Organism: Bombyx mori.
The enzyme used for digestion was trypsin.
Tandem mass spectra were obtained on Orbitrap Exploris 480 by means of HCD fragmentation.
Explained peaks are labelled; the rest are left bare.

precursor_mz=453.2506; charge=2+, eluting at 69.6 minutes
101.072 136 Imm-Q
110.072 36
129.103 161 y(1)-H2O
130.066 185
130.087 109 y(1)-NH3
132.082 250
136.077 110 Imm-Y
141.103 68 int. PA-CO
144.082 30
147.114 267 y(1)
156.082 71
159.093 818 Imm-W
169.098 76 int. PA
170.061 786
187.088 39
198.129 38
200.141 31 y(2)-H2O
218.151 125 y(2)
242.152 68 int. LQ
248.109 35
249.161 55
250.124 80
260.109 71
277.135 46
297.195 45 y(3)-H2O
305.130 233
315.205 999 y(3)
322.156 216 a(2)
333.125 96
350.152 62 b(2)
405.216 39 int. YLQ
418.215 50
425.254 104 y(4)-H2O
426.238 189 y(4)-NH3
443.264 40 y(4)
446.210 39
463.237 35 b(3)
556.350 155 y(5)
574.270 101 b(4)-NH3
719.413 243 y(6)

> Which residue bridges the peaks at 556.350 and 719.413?
Spacing 163.063 -> tyrosine (Y), residue mass 163.063.

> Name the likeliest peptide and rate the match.
WYLQPAK (very high, 99%)

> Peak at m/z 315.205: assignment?
m/z 315.205 = y(3); the last 3 residues (PAK), charge 1+.

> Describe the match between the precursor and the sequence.
The m/z should be 453.2476 in theory, so the error is +6.6 ppm.

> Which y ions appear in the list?
y1, y2, y3, y4, y5 and y6.

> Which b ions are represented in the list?
b2 and b3.